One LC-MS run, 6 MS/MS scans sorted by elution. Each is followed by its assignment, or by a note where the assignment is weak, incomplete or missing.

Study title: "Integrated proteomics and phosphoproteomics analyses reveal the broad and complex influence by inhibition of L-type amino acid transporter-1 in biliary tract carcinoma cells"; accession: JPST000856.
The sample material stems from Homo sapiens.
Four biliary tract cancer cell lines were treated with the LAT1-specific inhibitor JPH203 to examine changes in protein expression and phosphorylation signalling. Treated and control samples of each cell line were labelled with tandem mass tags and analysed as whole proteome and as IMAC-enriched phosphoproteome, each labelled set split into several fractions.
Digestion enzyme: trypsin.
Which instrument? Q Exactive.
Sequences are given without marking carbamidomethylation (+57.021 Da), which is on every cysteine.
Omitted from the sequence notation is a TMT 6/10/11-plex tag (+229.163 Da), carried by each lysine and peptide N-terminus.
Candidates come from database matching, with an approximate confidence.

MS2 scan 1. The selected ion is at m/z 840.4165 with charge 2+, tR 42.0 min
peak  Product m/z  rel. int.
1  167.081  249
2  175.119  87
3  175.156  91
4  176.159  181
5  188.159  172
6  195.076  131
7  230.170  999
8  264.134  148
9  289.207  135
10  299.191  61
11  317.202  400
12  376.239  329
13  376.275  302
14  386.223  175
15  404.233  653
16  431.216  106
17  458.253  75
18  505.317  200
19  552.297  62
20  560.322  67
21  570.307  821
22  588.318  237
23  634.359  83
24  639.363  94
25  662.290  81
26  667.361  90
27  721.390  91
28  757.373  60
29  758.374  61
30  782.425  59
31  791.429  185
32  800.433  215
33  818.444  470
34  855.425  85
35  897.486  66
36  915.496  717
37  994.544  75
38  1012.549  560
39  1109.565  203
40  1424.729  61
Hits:
  SSPS[Phospho]PPPSEEK - 99%
Formula: C64[13C]8H117N14[15N]2O27P | Measured neutral mass: 1678.818 Da
Peak assignments: 230.170 is cleaved tag; 570.307 is b4-H3PO4; 915.496 is y6; 404.233 is b2; 1012.549 is y7; 818.444 is y5; 317.202 is b1; 376.239 is a2; 376.275 is y1; 800.433 is y5-H2O; 505.317 is y2; 791.429 is p-H3PO4^2; 386.223 is b2-H2O; 289.207 is a1; 721.390 is y4; 667.361 is b5-H3PO4; 634.359 is y3; 994.544 is y7-H2O; 458.253 is y6^2; 897.486 is y6-H2O

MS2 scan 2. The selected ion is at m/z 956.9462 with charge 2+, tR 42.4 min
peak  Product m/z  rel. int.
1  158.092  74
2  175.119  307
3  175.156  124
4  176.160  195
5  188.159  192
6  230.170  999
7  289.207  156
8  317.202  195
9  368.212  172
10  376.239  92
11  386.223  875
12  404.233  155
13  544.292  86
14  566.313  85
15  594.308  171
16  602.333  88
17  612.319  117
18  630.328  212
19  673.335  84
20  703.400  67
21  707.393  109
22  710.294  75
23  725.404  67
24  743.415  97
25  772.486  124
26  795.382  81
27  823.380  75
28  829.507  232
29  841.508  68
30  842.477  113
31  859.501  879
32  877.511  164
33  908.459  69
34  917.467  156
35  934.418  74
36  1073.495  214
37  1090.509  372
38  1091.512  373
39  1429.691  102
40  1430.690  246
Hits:
  SS[Phospho]PELPPSGGSTTSGSR - 90%
Formula: C72[13C]4H127N21[15N]O33P | Measured neutral mass: 1911.878 Da
Peak assignments: 230.170 is cleaved tag; 386.223 is b2-H3PO4; 1091.512 is y12 M+1; 1090.509 is y12; 175.119 is y1; 317.202 is b1; 289.207 is a1; 612.319 is b4-H3PO4; 1429.691 is y15; 795.382 is a5; 823.380 is b5; 710.294 is b4; 158.092 is y1-NH3; 725.404 is b5-H3PO4

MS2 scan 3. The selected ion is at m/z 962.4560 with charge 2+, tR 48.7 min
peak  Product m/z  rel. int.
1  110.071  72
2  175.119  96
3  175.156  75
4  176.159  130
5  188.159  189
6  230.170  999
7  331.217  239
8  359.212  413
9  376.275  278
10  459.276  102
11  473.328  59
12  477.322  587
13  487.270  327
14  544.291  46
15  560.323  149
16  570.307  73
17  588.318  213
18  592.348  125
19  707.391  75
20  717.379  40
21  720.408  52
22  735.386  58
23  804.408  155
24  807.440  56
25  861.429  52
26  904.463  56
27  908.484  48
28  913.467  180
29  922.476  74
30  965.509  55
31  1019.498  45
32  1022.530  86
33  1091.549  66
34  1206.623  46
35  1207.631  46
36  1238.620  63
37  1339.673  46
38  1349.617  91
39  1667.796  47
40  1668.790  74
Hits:
  EQTFS[Phospho]GGTSQDTK - 99%
Formula: C72[13C]8H129N18[15N]2O32P | Measured neutral mass: 1922.897 Da
Peak assignments: 230.170 is cleaved tag; 477.322 is y2; 359.212 is b1; 487.270 is b2; 376.275 is y1; 331.217 is a1; 588.318 is b3; 913.467 is p-H3PO4^2; 804.408 is b5-H3PO4; 560.323 is a3; 592.348 is y3; 459.276 is a2; 1349.617 is b11-H3PO4; 1022.530 is y8; 707.391 is a4; 570.307 is b3-H2O; 1091.549 is y9-H3PO4; 1238.620 is y10-H3PO4; 735.386 is b4; 807.440 is y5; 965.509 is y7; 861.429 is b6-H3PO4; 720.408 is y4; 908.484 is y6; 1339.673 is y11-H3PO4; 1019.498 is b8-H3PO4; 717.379 is b4-H2O

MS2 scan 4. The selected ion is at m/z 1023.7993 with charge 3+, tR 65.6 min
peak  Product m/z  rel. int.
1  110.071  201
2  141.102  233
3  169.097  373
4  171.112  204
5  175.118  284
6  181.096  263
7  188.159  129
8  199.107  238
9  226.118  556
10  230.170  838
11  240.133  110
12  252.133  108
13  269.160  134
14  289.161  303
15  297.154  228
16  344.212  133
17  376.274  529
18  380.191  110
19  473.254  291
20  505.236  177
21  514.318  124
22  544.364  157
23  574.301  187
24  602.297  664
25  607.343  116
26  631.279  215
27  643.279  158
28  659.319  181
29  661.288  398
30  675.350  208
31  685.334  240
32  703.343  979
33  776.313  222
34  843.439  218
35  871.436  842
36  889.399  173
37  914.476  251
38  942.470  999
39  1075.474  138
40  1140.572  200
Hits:
  NEETPAAPTPAGATGGSSAWLDSS[Phospho]SENR - 60%
  NEETPAAPTPAGATGGSSAWLDS[Phospho]SSENR - 25%
  something unlisted - 15%
The fragments leave the site open.
Measured neutral mass: 3068.376 Da
Peak assignments, assuming the first: 942.470 is b7; 703.343 is b4; 871.436 is b6; 230.170 is cleaved tag; 602.297 is b3; 226.118 is PAG internal; 661.288 is y6-H3PO4; 169.097 is PA internal; 289.161 is y2; 473.254 is b2; 175.118 is y1; 181.096 is TP-H2O internal; 914.476 is a7; 685.334 is b4-H2O; 199.107 is TP internal; 141.102 is PA-CO internal; 297.154 is PAGA internal; 776.313 is y7-H3PO4; 843.439 is a6; 675.350 is a4; 171.112 is TP-CO internal; 1140.572 is b9; 574.301 is a3; 505.236 is y4; 889.399 is y8-H3PO4; 1075.474 is y9-H3PO4; 344.212 is b1; 240.133 is PAA internal

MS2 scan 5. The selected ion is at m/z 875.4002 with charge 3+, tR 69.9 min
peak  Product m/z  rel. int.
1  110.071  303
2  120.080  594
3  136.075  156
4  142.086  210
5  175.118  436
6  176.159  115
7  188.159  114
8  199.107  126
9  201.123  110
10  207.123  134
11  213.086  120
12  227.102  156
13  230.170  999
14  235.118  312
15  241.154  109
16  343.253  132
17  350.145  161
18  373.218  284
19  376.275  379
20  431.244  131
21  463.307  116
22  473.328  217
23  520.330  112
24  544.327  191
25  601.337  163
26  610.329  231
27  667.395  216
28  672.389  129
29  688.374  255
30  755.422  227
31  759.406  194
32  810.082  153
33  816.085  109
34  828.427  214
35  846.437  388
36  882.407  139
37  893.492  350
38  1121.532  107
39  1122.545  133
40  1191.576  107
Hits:
  LEESASFESLS[Phospho]PSSRPAS[Phospho]PTR - 40%
  LEESASFESLSPSS[Phospho]RPAS[Phospho]PTR - 15%
  LEESASFESLSPS[Phospho]SRPAS[Phospho]PTR - 15%
  LEESASFES[Phospho]LSPSSRPAS[Phospho]PTR - 10%
  something unlisted - 20%
The fragments leave the site open.
Measured neutral mass: 2623.179 Da
Peak assignments, assuming the first: 230.170 is cleaved tag; 120.080 is Imm-F; 175.118 is y1; 846.437 is b6; 373.218 is y3; 688.374 is b4; 610.329 is y6-H3PO4; 828.427 is b6-H2O; 759.406 is b5; 601.337 is b3; 1122.545 is b8; 343.253 is b1; 1191.576 is b9-H2O

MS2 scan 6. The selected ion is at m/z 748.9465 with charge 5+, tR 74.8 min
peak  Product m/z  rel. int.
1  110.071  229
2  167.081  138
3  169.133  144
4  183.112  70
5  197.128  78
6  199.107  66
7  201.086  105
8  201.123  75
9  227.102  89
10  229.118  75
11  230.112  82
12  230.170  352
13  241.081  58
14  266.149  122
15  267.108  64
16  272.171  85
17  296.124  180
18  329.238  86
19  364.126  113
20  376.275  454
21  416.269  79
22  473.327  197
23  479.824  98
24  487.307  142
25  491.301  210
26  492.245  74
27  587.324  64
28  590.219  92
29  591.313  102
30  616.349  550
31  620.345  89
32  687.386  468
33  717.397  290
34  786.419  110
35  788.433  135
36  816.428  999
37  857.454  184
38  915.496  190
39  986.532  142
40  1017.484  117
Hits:
  VSAEAEVAPVS[Phospho]PEVTQEVVEEHCAS[Phospho]PEDK - 85%
  VSAEAEVAPVSPEVT[Phospho]QEVVEEHCAS[Phospho]PEDK - 10%
The fragments leave the site open.
Formula: C147[13C]8H250N36[15N]2O62P2S | Measured neutral mass: 3739.696 Da
Peak assignments, assuming the first: 816.428 is b6; 616.349 is b4; 687.386 is b5; 376.275 is y1; 230.170 is cleaved tag; 717.397 is y4; 110.071 is Imm-H; 491.301 is y2; 915.496 is b7; 857.454 is y6-H3PO4; 169.133 is PV-CO internal; 487.307 is b3; 986.532 is b8; 788.433 is a6; 1017.484 is y7-H3PO4; 364.126 is PVS[Phospho] internal; 786.419 is y5-H3PO4; 201.086 is AE internal; 590.219 is PVS[Phospho]PE internal; 620.345 is y3; 227.102 is PE internal; 329.238 is b1; 230.112 is TQ internal; 416.269 is b2; 197.128 is PV internal; 201.123 is VT internal; 229.118 is EV internal; 183.112 is VT-H2O internal; 199.107 is PE-CO internal; 267.108 is EH internal